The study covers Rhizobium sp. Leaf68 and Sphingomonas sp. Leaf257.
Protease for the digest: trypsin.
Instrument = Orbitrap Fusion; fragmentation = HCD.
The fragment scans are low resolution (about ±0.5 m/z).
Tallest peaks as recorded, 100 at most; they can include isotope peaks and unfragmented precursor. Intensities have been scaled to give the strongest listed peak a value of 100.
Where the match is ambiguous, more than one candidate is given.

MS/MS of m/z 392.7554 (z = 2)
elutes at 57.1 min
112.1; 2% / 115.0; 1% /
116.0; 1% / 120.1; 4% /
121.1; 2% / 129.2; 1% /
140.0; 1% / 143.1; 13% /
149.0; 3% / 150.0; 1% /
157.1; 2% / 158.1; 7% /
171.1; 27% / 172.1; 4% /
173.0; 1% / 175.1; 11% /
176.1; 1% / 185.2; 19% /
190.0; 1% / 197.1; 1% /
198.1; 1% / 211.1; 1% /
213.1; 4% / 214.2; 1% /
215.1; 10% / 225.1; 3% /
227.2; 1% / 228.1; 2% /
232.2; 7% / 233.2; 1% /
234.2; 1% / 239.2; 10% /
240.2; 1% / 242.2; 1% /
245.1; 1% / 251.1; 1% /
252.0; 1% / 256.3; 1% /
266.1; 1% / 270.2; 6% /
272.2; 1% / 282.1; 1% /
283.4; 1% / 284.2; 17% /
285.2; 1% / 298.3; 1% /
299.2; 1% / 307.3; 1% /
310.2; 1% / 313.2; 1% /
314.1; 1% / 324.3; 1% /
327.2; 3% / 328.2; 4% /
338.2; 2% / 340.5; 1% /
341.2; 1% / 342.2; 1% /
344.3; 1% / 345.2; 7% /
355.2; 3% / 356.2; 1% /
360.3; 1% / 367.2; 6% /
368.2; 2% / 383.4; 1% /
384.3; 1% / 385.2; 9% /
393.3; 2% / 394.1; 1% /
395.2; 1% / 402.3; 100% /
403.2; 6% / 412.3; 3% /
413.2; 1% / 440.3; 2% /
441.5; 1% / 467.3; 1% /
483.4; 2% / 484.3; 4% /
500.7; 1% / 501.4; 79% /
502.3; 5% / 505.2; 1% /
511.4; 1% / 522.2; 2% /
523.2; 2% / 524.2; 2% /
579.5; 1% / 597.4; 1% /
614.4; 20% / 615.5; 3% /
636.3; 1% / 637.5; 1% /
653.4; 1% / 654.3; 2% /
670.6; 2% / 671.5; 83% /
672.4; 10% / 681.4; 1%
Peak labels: a2 = 143.1; y1-H2O = 157.1; y1-NH3 = 158.1; b2 = 171.1; y1 = 175.1; y2-NH3 = 215.1; y2 = 232.2; b3 = 284.2; y3-H2O = 327.2; y3-NH3 = 328.2; y3 = 345.2; a4 = 355.2; y4-NH3 = 385.2; y4 = 402.3; y4 isotope = 403.2; a5 = 412.3; y5-NH3 = 484.3; y5 = 501.4; y5 isotope = 502.3; y6 = 614.4; y6 isotope = 615.5; y7 = 671.5; y7 isotope = 672.4
Suggested sequence: IGLVGLGR (confident, 99%)
Mods: none | Mass error: -0.5 ppm | Share of listed intensity explained: 77% | Order not fixed by the main ion series: none